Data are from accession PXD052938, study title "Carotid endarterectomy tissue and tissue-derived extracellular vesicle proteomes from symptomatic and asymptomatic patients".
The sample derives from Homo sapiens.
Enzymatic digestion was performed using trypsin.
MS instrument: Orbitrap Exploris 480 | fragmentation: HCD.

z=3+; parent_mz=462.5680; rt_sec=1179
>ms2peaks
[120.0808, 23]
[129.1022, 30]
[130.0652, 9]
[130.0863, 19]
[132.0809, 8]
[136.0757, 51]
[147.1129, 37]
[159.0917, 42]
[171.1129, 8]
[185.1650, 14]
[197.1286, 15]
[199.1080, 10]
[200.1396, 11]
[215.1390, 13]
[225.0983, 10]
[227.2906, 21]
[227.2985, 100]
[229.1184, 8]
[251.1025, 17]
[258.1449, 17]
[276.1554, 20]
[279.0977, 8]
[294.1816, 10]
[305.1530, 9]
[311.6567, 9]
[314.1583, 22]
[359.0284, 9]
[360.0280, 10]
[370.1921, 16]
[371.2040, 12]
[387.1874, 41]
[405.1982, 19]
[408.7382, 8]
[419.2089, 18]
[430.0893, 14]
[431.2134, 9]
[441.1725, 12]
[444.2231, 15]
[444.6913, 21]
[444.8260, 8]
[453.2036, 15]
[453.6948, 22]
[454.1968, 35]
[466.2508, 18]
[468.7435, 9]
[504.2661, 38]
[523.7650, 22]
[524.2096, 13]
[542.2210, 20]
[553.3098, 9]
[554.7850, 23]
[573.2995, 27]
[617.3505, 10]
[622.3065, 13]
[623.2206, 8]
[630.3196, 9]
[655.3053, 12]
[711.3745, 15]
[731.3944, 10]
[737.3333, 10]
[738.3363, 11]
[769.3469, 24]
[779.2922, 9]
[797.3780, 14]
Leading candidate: SSHETLNIVEEK
Chance of being right: 99%
Modifications: none; Theoretical neutral mass: 1384.6834 Da; Share of listed intensity explained: 28%; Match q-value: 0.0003; Precursor neutral mass: 1384.682 Da
Annotation: 129.1022 y1-H2O, 130.0863 y1-NH3, 147.1129 y1, 258.1449 y2-H2O, 276.1554 y2, 387.1874 y3-H2O, 405.1982 y3, 441.1725 b4, 504.2661 y4, 524.2096 b5-H2O, 542.2210 b5, 617.3505 y5, 655.3053 b6, 731.3944 y6, 769.3469 b7